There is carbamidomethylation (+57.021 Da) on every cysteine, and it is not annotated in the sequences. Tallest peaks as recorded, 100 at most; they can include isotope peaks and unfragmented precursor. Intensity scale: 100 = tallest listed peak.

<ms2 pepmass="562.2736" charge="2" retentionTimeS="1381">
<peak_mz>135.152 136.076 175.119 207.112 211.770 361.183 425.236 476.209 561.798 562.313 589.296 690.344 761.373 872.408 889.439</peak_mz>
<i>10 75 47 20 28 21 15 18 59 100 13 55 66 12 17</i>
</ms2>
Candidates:
* YAQATIN(deam)ADR, probability 99%
PTMs: deamidation on N7; Formula: C47H74N14O18; Bonds covered: 6 of 9; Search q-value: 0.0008; Source protein: Lytic murein transglycosylase, hypothetical (BruAb1_1807, Q57B61); Residues: 68-77; Organism: Brucella abortus; Residues the ladder does not order: Y1-A2, Q3-A4, A8-D9
Peaks accounted for: 136.076: immonium Y, 175.119: y1, 207.112: a2, 361.183: y3, 476.209: y4, 589.296: y5, 690.344: y6, 872.408: y8-17, 889.439: y8

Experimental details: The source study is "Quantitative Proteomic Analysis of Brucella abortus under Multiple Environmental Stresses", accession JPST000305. The sample under study is from Brucella abortus. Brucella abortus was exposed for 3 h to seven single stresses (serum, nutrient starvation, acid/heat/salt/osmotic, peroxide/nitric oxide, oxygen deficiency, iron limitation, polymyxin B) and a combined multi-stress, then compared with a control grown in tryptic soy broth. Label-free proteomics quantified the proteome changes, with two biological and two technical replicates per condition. Sample conditions: strain: 104-M; material: cells. enzyme=trypsin. The mass spectrometer used for acquisition was Q Exactive.